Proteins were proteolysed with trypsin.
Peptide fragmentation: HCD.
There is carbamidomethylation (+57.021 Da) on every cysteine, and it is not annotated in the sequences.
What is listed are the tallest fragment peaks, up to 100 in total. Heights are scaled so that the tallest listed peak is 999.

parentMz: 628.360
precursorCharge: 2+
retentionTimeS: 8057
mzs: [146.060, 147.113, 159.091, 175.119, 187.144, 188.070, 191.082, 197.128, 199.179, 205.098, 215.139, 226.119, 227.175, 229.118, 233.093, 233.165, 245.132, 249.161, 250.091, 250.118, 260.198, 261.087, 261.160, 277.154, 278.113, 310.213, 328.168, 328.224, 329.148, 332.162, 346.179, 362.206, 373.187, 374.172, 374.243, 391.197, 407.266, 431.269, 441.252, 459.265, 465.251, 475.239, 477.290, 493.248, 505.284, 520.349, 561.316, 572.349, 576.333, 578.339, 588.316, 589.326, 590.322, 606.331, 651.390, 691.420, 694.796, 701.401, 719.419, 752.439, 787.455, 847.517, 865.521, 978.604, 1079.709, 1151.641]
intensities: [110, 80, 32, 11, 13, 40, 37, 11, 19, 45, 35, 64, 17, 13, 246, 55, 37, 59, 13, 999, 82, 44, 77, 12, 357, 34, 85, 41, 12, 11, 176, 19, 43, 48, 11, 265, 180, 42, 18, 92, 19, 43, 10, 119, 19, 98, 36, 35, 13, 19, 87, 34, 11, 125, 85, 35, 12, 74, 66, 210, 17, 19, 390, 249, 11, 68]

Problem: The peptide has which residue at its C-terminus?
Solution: Lysine (K).

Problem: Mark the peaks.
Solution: {"y1": 147.11, "internal LT-CO": 187.14, "internal LT-H2O": 197.13, "internal IL-CO": 199.18, "internal LT": 215.14, "internal IL": 227.18, "internal LF-CO": 233.17, "internal ML": 245.13, "internal YI-CO": 249.16, "a2": 250.12, "y2": 260.20, "b2-NH3": 261.09, "internal LF": 261.16, "internal YI": 277.15, "b2": 278.11, "internal ILT-H2O": 310.21, "internal LTM-H2O": 328.17, "internal ILT": 328.22, "internal LTM": 346.18, "b3-H2O": 373.19, "b3-NH3": 374.17, "internal LFI": 374.24, "b3": 391.20, "y3": 407.27, "internal ILTM": 459.27, "internal TMLF": 493.25, "internal MLFI": 505.28, "y4": 520.35, "y5": 651.39, "y6": 752.44, "y7-H2O": 847.52, "y7": 865.52, "y8": 978.60}

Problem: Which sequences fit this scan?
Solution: NYILTMLFIK
Confidence: confident